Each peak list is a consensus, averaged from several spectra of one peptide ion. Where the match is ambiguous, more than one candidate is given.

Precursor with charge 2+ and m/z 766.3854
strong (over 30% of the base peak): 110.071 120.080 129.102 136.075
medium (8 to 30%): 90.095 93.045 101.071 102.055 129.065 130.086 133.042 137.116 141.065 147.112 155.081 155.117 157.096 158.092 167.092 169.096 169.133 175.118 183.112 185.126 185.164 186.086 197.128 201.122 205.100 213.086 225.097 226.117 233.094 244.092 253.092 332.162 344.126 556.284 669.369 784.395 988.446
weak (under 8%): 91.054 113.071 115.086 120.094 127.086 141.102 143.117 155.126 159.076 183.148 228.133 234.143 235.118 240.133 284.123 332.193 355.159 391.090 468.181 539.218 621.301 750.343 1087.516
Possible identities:
- TMVIVTHEMSFAR(+10.01) [very high, 99%]
Modifications: a heavy SILAC label on R13
Calculated mass: 1530.7562 Da
Intensity explained: 32%
Cleavages seen: 7 of 12
Residues the ladder does not order: T1-M2, T6-H7, M9-A12
Matched peaks: 102.055 -> imm. E, 110.071 -> imm. H, 120.080 -> imm. F, 185.126 -> y1+, 205.100 -> a2+, 233.094 -> b2+, 332.162 -> b3+, 621.301 -> y5+, 750.343 -> y6+, 988.446 -> y8+, 1087.516 -> y9+

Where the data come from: Origin (species): Escherichia coli. Tandem mass spectra were obtained by HCD.